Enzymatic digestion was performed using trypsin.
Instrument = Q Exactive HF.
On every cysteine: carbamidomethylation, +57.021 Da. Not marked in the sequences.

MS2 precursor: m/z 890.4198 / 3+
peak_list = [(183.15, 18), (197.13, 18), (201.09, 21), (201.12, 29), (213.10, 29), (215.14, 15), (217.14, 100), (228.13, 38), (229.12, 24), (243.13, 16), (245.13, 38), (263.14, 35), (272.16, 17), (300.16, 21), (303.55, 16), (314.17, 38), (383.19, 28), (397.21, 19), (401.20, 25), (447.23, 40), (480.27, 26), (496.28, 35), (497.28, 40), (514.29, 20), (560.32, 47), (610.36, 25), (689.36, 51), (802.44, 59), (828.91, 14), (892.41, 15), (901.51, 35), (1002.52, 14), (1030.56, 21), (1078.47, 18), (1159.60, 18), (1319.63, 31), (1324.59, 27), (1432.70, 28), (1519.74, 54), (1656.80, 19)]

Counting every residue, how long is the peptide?
Residues: 23.

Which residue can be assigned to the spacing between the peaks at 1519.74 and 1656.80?
Observed 137.06, residue mass 137.06, matched to histidine (H).

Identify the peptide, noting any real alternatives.
MLNSFDAAYHSLCEEVLEIGNTR 0.99

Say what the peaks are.
internal-SL 201.12
internal-LE-CO 215.14
a2 217.14
internal-LN 228.13
internal-EV 229.12
internal-LE 243.13
b2 245.13
internal-EIG 300.16
y4 447.23
y5 560.32
y6 689.36
y7 802.44
y14++ 828.91
y8 901.51
y9 1030.56
y10 1159.60
y11 1319.63
y12 1432.70
y13 1519.74
y14 1656.80

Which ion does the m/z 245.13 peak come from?
The signal at m/z 245.13 is annotated b2: the first 2 residues (ML), charge 1+.

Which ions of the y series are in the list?
y4, y5, y6, y7, y8, y9, y10, y11, y12, y13 and y14.

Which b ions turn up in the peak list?
b2.

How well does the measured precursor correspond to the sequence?
The computed m/z is 890.4160; the error is therefore +4.3 ppm.